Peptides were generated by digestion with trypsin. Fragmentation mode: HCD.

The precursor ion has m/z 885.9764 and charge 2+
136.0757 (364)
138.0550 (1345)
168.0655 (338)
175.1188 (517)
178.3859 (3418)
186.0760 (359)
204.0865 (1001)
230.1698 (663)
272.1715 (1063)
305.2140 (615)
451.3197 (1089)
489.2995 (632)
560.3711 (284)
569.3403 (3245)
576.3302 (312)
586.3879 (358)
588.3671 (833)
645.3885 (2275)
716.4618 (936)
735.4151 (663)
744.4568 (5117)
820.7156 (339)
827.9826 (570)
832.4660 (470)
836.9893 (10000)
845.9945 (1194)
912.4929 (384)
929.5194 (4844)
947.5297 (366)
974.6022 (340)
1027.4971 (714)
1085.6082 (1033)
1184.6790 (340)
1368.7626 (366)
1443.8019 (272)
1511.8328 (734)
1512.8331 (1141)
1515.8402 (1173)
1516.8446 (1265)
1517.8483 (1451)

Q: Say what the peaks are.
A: 175.12: y(1)+, 272.17: y(2)+, 305.21: intact tag, 489.30: b(2)+, 560.37: a(3)+, 569.34: y(5)+, 588.37: b(3)+, 645.39: b(4)+, 716.46: a(5)+, 735.42: y(7)-H3PO4+, 744.46: b(5)+, 832.47: y(8)-H3PO4+, 836.99: precursor-H3PO4++, 929.52: y(9)-H3PO4+, 1027.50: y(9)+, 1085.61: y(11)-H3PO4+, 1184.68: y(12)-H3PO4+

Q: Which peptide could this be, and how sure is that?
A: [TMTpro]-PSVGVPPPS[Phospho]PSLPR [near certain]